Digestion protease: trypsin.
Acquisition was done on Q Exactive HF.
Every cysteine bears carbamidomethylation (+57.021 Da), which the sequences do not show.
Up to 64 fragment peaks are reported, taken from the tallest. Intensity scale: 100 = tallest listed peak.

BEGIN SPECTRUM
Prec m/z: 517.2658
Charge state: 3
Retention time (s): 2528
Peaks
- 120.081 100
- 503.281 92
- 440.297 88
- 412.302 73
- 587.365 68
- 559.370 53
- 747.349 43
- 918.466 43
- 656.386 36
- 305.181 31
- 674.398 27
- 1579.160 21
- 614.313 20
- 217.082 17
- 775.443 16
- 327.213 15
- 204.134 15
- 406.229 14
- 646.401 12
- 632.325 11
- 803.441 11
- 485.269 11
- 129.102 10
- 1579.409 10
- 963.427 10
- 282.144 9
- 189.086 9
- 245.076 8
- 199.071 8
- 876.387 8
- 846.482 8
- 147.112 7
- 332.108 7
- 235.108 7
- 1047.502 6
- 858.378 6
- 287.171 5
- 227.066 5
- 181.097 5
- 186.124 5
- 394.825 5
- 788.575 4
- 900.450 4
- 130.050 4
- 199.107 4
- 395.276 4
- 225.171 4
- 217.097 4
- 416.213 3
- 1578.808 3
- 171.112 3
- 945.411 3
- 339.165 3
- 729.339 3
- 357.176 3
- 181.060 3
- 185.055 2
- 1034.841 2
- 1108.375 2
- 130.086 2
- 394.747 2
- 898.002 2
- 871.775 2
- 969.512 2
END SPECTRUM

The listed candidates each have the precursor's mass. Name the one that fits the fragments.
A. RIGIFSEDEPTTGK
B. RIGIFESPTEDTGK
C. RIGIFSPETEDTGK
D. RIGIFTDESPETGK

Which one? A, RIGIFSEDEPTTGK. b and y ions with a match: 16 for A, 9 for B, 9 for C and 9 for D.

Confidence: 0.99
Matched peaks:
120.08  imm F
129.10  y1-H2O+
130.09  y1-NH3+
147.11  y1+
171.11  int IG
181.10  int PT-H2O
186.12  y2-H2O+
189.09  int SE-CO
199.07  int SE-H2O
199.11  int PT
204.13  y2+
217.08  int SE
217.10  int FS-H2O
227.07  int ED-H2O
235.11  int FS
245.08  int ED
287.17  y3-H2O+
305.18  y3+
327.21  b3+
332.11  int SED
357.18  int PTTG
406.23  y4+
412.30  a4+
440.30  b4+
485.27  y5-H2O+
503.28  y5+
559.37  a5+
587.37  b5+
614.31  y6-H2O+
632.33  y6+
646.40  a6+
656.39  b6-H2O+
674.40  b6+
729.34  y7-H2O+
747.35  y7+
775.44  a7+
803.44  b7+
858.38  y8-H2O+
876.39  y8+
900.45  b8-H2O+
918.47  b8+
945.41  y9-H2O+
963.43  y9+
1047.50  b9+